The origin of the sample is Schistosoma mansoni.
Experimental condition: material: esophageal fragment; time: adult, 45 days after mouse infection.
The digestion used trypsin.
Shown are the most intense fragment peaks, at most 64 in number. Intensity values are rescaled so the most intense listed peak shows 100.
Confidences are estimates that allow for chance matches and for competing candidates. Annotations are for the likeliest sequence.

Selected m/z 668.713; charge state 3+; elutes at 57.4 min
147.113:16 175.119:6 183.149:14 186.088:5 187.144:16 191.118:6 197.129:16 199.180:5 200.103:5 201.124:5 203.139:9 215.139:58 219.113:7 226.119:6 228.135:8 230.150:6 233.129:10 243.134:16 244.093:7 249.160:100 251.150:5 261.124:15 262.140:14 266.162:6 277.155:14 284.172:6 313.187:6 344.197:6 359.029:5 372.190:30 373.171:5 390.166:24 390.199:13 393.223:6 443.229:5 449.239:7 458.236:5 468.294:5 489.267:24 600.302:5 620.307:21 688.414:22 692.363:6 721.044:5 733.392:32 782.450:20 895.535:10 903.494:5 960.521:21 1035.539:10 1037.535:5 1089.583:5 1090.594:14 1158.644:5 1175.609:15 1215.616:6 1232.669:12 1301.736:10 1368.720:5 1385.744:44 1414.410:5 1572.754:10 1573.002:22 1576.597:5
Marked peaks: y1 147.113; int. QG 186.088; int. IT-CO 187.144; int. IT-H2O 197.129; int. IS 201.124; int. IT 215.139; int. VQ 228.135; int. QD 244.093; a2 249.160; y2 262.140; b2 277.155; y3-H2O 372.190; y3-NH3 373.171; y3 390.199; y4 489.267; y5 620.307; y6 733.392; y8 903.494; y9 960.521; b11 1158.644; y11 1175.609; y13-NH3 1368.720; y13 1385.744
Possible sequences:
1) YITLKPISQGGILMVQDK: 99%
Calculated mass: 2003.1125 Da
Backbone bonds with an ion: 12 of 17
Precursor neutral mass: 2003.117 Da
Residues the ladder does not order: Y1-I2, T3-K5, P6-I7, S8-Q9